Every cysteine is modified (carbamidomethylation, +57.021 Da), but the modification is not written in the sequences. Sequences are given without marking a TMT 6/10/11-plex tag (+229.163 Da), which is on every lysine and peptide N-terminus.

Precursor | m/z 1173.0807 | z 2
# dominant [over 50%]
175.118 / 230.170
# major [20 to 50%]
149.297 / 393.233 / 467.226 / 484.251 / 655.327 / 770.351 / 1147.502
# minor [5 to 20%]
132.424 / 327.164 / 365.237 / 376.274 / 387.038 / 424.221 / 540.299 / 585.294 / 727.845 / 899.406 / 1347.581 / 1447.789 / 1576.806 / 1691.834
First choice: YFDDEFTAQSITITPPDR
Probability: 99%
Not ruled out: none
Mods: only the fixed ones; Calculated mass: 2344.1426 Da; Bond coverage: 9 of 17; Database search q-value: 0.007; Observed mass: 2344.147 Da; Stretches of unproven order: F6-T7, A8-I13, P15-D17
Peak annotations:
mz,ion
175.118,y1
230.170,whole tag
365.237,a1
393.233,b1
467.226,y4-NH3
484.251,y4
540.299,b2
585.294,y5
655.327,b3
770.351,b4
899.406,b5
1147.502,b7

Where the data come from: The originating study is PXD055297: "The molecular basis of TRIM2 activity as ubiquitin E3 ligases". Species listed for the study: Homo sapiens and Mus musculus. The sample: method: TMT isobaric labelling, high pH reversed-phase fractionation, nanoLC-MS/MS DDA; fraction: fraction 10. The proteins underwent trypsin digestion. Which fragmentation method? HCD.